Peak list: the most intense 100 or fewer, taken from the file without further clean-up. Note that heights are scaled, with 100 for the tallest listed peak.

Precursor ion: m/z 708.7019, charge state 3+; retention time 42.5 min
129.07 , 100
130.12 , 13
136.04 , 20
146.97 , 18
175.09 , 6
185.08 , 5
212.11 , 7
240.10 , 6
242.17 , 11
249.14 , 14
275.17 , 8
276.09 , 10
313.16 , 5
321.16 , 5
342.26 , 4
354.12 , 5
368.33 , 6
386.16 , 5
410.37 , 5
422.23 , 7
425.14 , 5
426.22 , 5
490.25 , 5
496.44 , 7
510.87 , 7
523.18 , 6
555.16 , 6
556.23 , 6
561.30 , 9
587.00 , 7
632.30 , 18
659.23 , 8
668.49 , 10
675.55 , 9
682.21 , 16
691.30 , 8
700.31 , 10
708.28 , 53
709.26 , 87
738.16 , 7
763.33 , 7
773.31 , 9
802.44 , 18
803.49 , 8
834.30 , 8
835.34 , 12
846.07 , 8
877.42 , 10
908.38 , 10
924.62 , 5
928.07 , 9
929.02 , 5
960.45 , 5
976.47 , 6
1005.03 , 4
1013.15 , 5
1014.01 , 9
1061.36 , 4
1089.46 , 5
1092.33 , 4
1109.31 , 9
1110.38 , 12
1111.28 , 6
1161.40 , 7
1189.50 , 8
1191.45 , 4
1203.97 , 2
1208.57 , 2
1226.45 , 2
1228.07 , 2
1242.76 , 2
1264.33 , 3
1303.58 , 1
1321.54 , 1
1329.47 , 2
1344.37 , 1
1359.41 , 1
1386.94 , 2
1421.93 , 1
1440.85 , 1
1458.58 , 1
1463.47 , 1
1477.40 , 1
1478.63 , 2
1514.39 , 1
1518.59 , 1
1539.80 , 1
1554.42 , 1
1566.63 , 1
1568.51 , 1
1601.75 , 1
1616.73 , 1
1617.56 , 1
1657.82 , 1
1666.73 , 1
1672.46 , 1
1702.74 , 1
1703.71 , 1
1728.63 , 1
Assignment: VGLTHNMEHEDVIQVFKK (0.99)
PTMs: none; Monoisotopic mass: 2123.0834 Da; Error: +0.2 ppm; Matched intensity: 30%; Bond coverage: 10 of 17; Protein: Developmentally-regulated GTP-binding protein 2 (drg2.S, Q76FS4); Location: 347-364; Taxon: Xenopus laevis
Fragment matches:
- a2 or y1-18, 129.07
- b11(2+) or y5-17, 632.30
- b14(2+), 802.44
- y1, 146.97
- b12(2+), 682.21
- a3, 242.17
- y14(2+), 877.42
- y15(2+), 928.07
- y2, 275.17
- y3, 422.23
- y8, 976.47
- b5-18, 490.25
- y17(2+), 1013.15
- y10, 1242.76

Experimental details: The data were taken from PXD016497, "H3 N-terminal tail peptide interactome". The analysed material came from Xenopus laevis. The sample: material: egg extract; extract: biotinylated H3.3 N-terminal tail peptide pull-down, streptavidin beads. Digestion enzyme: trypsin. How were the spectra acquired? On Orbitrap Fusion, using HCD. The fragment scans are low resolution (about ±0.5 m/z).